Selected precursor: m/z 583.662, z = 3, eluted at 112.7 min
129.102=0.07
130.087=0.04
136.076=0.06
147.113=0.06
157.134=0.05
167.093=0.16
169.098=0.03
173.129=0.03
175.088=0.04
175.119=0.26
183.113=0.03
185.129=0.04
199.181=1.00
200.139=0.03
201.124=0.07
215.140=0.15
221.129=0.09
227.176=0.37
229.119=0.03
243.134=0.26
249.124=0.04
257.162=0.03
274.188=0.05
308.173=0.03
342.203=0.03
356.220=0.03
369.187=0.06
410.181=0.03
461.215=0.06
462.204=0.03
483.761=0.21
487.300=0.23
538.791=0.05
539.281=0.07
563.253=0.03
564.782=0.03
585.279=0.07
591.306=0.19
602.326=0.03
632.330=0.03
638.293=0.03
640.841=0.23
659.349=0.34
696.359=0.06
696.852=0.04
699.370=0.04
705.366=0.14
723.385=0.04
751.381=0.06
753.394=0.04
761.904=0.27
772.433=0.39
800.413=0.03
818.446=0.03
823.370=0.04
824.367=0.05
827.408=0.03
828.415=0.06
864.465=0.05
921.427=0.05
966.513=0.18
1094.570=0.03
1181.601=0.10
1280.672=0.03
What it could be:
1. LILEVSQH[Carbamidomethyl]LGDNVVR | 0.90
Mods: carbamidomethylation on H8
Chemical formula: C76H129N23O24
Bonds covered: 13 of 14
Protein: ATP synthase subunit beta, mitochondrial (atp-2, P46561)
Residues: 104-118
Fragment assignments: [(175.119, "y1"), (199.181, "a2"), (201.124, "EV-CO internal"), (215.140, "LE-CO internal"), (227.176, "b2"), (229.119, "EV internal"), (243.134, "LE internal"), (257.162, "y2-NH3"), (274.188, "y2"), (308.173, "H[Carbamidomethyl]L internal"), (342.203, "LEV internal"), (356.220, "ILE internal"), (410.181, "SQH[Carbamidomethyl] internal"), (483.761, "y8^2"), (487.300, "y4"), (539.281, "y9-NH3^2"), (591.306, "y10^2"), (602.326, "y5"), (632.330, "y11-NH3^2"), (640.841, "y11^2"), (659.349, "y6"), (696.359, "y12-H2O^2"), (696.852, "y12-NH3^2"), (705.366, "y12^2"), (753.394, "y13-NH3^2"), (761.904, "y13^2"), (772.433, "y7"), (818.446, "y14^2"), (966.513, "y8"), (1094.570, "y9"), (1181.601, "y10"), (1280.672, "y11")]

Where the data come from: Species in the dataset: Caenorhabditis elegans and Homo sapiens. The proteins were cleaved with trypsin. Spectra from Q Exactive HF, fragmentation method HCD.